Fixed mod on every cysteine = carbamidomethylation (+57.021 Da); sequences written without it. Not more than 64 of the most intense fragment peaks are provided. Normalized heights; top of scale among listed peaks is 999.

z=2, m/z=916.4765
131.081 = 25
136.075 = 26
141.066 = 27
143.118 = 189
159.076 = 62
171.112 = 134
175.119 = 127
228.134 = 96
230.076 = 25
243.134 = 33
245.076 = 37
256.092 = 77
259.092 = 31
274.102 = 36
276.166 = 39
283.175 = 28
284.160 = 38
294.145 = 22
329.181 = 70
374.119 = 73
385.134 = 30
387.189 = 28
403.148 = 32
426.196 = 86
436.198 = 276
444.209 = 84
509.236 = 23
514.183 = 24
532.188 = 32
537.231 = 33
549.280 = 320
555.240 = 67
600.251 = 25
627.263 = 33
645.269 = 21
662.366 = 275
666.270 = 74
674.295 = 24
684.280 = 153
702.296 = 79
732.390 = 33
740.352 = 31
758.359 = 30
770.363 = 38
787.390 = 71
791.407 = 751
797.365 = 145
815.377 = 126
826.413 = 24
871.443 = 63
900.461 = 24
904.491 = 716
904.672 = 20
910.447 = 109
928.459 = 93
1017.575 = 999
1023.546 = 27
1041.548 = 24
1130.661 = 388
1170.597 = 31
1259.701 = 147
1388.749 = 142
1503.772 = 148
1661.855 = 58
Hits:
  GLGTDEEILIEILCTR	0.99
Elemental formula: C78H134N20O28S
Calculated mass: 1830.9397 Da
Error: -0.7 ppm
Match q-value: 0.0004
Source protein: Annexin (TRIADDRAFT_57118, B3S0N9)
Order taken from the database: G1-L2
Peak annotations: 1017.575 y8+, 791.407 y6+, 904.491 y7+, 1130.661 y9+, 549.280 y4+, 436.198 y3+, 662.366 y5+, 143.118 a2+, 684.280 b7-H2O+, 1503.772 y12+, 1259.701 y10+, 797.365 b8-H2O+, 1388.749 y11+, 171.112 b2+, 175.119 y1+, 815.377 b8+, 910.447 b9-H2O+, 228.134 b3+, 928.459 b9+, 426.196 b5-H2O+, 444.209 b5+, 702.296 b7+, 256.092 GTD-H2O internal, 374.119 DEE internal, 329.181 b4+, 555.240 b6-H2O+, 159.076 GT internal, 276.166 y2+, 245.076 DE internal, 274.102 GTD internal, 243.134 EI internal, 403.148 GTDE internal, 1170.597 b11+, 259.092 EE internal, 387.189 LGTD internal, 141.066 GT-H2O internal, 131.081 GT-CO internal, 1041.548 b10+, 900.461 a9+, 674.295 a7+

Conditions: Species of origin: Trichoplax sp. H2. The sample: material: whole animals. Proteins were cut into peptides with trypsin. Which instrument and fragmentation? Q Exactive and HCD.